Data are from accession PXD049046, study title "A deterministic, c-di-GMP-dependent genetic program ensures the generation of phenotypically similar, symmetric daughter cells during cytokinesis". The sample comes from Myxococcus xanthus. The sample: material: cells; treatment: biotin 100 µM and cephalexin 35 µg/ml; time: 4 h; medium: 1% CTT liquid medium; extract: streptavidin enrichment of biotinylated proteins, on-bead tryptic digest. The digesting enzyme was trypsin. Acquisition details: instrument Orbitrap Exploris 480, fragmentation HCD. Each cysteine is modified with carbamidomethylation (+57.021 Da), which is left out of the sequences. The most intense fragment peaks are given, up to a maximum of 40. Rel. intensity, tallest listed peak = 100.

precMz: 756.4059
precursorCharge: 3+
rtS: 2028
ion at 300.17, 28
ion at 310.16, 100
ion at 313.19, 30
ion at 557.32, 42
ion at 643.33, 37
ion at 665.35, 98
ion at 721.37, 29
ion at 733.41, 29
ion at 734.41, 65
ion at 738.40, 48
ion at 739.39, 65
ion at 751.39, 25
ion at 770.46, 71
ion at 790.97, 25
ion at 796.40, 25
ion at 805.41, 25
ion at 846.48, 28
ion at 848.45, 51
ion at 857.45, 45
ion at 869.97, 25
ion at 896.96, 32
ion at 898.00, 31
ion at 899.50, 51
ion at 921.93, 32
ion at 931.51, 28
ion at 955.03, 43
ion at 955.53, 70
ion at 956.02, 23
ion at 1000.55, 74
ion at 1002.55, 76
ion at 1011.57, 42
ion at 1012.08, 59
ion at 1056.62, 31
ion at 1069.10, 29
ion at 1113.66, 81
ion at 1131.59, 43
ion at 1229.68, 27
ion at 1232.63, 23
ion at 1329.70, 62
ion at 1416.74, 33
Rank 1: MNLNDVIK[+226.0776]GPLITEKLDK (90%)
PTMs: biotinylation on K8
Chemical formula: C100H171N25O30S2
Theoretical neutral mass: 2266.2065 Da
Mass error: -4.7 ppm
Explained intensity: 33%
Cleavages seen: 9 of 17
Source protein: Large ribosomal subunit protein uL23 (rplW, Q1D773)
Organism: Myxococcus xanthus
Precursor neutral mass: 2266.196 Da
Interpreted peaks:
mz,ion
733.41,y(6)
734.41,y(11) 2+
790.97,y(12) 2+
846.48,y(7)
898.00,y(14) 2+
955.03,y(15) 2+
955.53,y(15) 2+ iso1
1002.55,y(16)-H2O 2+
1011.57,y(16) 2+
1012.08,y(16) 2+ iso1
1056.62,y(9)
1113.66,y(10)